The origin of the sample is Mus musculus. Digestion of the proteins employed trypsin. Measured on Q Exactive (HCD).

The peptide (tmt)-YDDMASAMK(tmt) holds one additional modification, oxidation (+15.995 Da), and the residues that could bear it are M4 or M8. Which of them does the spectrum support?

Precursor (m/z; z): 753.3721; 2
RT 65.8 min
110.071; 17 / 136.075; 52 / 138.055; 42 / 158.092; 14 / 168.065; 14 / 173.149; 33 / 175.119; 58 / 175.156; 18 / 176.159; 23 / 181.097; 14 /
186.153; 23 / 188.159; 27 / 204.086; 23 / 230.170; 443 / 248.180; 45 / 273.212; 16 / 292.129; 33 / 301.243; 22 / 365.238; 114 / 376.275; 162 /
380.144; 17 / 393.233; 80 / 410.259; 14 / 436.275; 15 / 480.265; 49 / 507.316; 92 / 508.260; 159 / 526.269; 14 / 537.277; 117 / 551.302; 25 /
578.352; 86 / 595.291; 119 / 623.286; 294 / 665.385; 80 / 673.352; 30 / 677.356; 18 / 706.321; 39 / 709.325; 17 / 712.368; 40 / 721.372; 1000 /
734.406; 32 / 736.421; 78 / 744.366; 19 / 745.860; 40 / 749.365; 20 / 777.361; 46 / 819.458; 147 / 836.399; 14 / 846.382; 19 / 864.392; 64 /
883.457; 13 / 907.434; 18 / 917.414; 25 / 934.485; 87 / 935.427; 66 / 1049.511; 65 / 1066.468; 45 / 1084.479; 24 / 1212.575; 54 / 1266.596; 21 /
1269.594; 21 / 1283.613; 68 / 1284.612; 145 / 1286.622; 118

(tmt)-YDDM(ox)ASAMK(tmt), modified at M4. Modification at M4 explains y2 at 507.316, y3 at 578.352 and y4 at 665.385; modification at M8 does not.

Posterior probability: 99%
Matched peaks:
m/z 376.275: y1
m/z 507.316: y2
m/z 578.352: y3
m/z 665.385: y4
m/z 736.421: y5
m/z 883.457: y6
m/z 393.233: b1
m/z 508.260: b2
m/z 623.286: b3
m/z 819.458: y6-64
m/z 934.485: y7-64
m/z 1049.511: y8-64
m/z 706.321: b4-64
m/z 777.361: b5-64
m/z 864.392: b6-64
m/z 935.427: b7-64
m/z 1066.468: b8-64
m/z 365.238: a1
m/z 480.265: a2
m/z 595.291: a3
m/z 721.372: precursor-64(2+)
m/z 744.366: precursor-18(2+)
m/z 136.075: Imm-Y
m/z 230.170: tag ion